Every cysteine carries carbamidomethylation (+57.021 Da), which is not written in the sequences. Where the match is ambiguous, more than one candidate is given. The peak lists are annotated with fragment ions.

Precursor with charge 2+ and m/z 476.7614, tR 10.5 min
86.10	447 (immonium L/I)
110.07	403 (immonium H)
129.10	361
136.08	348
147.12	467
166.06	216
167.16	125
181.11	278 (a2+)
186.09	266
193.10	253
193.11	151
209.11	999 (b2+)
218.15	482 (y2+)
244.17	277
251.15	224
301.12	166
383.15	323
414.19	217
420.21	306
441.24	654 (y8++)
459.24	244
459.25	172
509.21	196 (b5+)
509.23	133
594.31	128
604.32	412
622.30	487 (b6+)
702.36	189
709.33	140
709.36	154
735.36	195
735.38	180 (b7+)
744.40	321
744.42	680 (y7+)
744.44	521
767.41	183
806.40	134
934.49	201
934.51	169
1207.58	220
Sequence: AHDANLIAK (confidence 0.99)
Elemental formula: C41H69N13O13
Theoretical neutral mass: 951.5138 Da
Error: -5.8 ppm
Intensity explained: 40%
Cleavages seen: 5 of 8
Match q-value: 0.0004
Measured neutral mass: 951.508 Da
Stretches of unproven order: D3-N5, A8-K9

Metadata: This sample is of Streptomyces globisporus origin. Sample details: material: mycelium; setting: rhizosphere isolate of wild medicinal plants; medium: ISP-4 broth; time: 3 days growth; extract: intracellular proteins, tryptic digest. Digestion was done with trypsin. The instrument used was TripleTOF 5600.